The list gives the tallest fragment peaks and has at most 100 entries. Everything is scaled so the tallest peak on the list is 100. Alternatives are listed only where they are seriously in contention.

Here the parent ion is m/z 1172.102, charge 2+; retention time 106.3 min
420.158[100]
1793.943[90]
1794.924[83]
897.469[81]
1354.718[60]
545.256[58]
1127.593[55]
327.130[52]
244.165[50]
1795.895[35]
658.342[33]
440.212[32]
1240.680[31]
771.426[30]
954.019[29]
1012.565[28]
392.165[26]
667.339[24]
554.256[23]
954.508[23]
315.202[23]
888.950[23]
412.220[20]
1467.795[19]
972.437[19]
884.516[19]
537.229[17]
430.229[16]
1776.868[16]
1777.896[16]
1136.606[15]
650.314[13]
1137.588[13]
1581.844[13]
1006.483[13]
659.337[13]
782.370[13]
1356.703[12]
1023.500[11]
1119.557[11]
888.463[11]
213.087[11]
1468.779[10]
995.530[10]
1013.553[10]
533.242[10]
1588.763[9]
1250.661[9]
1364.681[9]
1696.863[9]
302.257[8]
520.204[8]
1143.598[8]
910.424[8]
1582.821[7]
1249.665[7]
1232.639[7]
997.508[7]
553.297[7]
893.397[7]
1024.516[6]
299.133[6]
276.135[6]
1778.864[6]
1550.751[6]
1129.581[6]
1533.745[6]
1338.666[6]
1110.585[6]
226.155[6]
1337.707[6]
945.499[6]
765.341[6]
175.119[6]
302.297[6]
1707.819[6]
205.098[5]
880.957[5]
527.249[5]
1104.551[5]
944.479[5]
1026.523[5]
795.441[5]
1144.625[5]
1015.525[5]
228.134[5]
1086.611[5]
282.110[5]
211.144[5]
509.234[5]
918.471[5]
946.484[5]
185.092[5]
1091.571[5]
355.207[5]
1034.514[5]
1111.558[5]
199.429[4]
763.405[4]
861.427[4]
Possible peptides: {"C[Carbamidomethyl]YILPDNLNLDQLLIDDAPK": 0.99}
Modifications: carbamidomethylation on C1
Molecular formula: C104H167N25O34S
Monoisotopic mass: 2342.1828 Da
Explained intensity: 55%
Backbone bonds with an ion: 16 of 19
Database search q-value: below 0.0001
Protein match: Small nuclear ribonucleoprotein Sm D1 (SmD1, D7FT15)
Organism: Ectocarpus siliculosus
Measured neutral mass: 2342.189 Da
Order taken from the database: C1-I3, P19-K20
Ion assignments: 244.165 [y2] | 315.202 [y3] | 430.229 [y4] | 545.256 [y5] | 658.342 [y6] | 771.426 [y7] | 884.516 [y8] | 1012.565 [y9] | 1127.593 [y10] | 1240.680 [y11] | 1354.718 [y12] | 1467.795 [y13] | 1581.844 [y14] | 1696.863 [y15] | 1793.943 [y16] | 897.469 [y16++] | 954.019 [y17++] | 226.155 [y2-H2O] | 412.220 [y4-H2O] | 527.249 [y5-H2O] | 995.530 [y9-NH3] | 1337.707 [y12-NH3] | 888.463 [y16-H2O++] | 888.950 [y16-NH3++] | 945.499 [y17-NH3++] | 972.437 [b8-NH3] | 185.092 [int. PD-CO] | 211.144 [int. LP] | 213.087 [int. PD] | 228.134 [int. NL] | 327.130 [int. PDN] | 440.212 [int. LPDN] | 554.256 [int. PDNLN] | 667.339 [int. PDNLNL]

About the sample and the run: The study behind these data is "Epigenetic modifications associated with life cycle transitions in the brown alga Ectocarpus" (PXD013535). The origin of the sample is Ectocarpus siliculosus. The proteins underwent trypsin digestion. These are HCD spectra acquired on Q Exactive HF-X.